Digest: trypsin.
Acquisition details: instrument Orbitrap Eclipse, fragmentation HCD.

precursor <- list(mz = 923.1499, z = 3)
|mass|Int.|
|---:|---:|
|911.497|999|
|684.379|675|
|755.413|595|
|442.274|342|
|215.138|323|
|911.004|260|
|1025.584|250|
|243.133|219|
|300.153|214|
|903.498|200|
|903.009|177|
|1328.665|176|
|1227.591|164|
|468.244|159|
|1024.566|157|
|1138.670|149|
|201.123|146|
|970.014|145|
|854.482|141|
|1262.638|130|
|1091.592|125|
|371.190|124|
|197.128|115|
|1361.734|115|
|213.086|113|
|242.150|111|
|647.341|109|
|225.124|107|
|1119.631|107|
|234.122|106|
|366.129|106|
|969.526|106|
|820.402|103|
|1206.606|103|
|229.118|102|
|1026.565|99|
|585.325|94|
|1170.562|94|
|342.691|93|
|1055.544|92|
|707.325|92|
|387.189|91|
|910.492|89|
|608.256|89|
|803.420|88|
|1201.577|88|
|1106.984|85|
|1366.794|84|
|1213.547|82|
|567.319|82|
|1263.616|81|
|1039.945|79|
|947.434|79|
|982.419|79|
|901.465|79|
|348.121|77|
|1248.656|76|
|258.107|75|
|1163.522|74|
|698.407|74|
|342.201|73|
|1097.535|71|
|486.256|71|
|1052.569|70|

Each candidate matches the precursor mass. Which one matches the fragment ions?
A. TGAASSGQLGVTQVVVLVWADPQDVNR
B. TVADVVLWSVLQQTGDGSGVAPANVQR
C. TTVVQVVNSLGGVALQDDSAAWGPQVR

Answer: B
Number of matched b and y ions: 1 for A, 14 for B and 2 for C.

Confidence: very high
Identified fragments: 684.38: y6, 342.69: y6++, 755.41: y7 +A, 854.48: y8 +V, 911.50: y9 +G, 1055.54: y11 +GS, 1227.59: y13 +GD, 1328.67: y14 +T, 1248.66: y24++, 201.12: b2 +TV, 387.19: b4 +AD, 486.26: b5 +V, 585.33: b6 +V, 698.41: b7 +L, 468.24: b5-H2O, 567.32: b6-H2O, 1052.57: b10-H2O